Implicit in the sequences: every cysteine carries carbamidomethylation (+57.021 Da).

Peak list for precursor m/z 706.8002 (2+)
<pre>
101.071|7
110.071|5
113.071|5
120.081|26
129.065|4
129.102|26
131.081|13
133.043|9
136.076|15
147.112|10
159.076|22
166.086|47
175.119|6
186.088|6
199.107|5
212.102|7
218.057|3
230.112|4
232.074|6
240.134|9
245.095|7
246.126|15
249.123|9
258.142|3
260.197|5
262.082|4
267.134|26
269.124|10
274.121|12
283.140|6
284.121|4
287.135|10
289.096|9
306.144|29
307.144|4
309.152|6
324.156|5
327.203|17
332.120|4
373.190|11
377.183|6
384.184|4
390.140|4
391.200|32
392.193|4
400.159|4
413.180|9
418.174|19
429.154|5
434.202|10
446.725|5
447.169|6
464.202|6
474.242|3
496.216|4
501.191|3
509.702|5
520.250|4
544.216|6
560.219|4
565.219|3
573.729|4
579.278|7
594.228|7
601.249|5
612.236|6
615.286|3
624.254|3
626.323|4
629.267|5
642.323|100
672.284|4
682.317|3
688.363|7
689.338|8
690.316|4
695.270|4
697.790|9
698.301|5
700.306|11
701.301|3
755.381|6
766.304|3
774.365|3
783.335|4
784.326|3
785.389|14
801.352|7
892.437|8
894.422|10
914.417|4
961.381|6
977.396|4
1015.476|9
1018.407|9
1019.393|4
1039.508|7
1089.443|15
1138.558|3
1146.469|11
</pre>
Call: KECPNATCGAGTF (99%)
Chemical formula: C57H89N17O21S2; Monoisotopic mass: 1411.5860 Da; Mass error: -0.1 ppm; Bonds covered: 10 of 12; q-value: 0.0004; Specificity: one end was not made by the enzyme; Residues whose order the peaks leave open: K1-E2, P4-N5
Peak assignments:
120.081: F immonium
133.043: C(cam) immonium
166.086: y1
186.088: internal GAG
212.102: internal AGT-H2O
230.112: internal AGT
240.134: b2-H2O
249.123: y2-H2O
258.142: b2
267.134: y2
269.124: internal NAT-H2O
283.140: internal PNA
287.135: internal NAT
289.096: internal CGA
306.144: y3-H2O
324.156: y3
377.183: y4-H2O
384.184: internal PNAT
390.140: internal ATCG
400.159: b3-H2O
418.174: b3
434.202: y5-H2O
501.191: b9-NH3++
509.702: b9++
544.216: internal PNATC
565.219: b11-NH3++
573.729: b11++
594.228: y6-H2O
612.236: y6
624.254: b12++
629.267: b5
695.270: y7-H2O
697.790: p-H2O++
700.306: b6
766.304: y8-H2O
783.335: b7-H2O
784.326: y8
801.352: b7
961.381: b8
977.396: y10-H2O
1018.407: b9
1089.443: b10
1146.469: b11

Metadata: Sample organism: Arabidopsis thaliana. Conditions of this sample: material: anthers; time: flower stage 12-15; genotype: QQS overexpression (35S:QQS-GFP); extract: anti-GFP immunoprecipitation. Peptides were generated by digestion with trypsin. MS/MS on LTQ, fragmentation by HCD.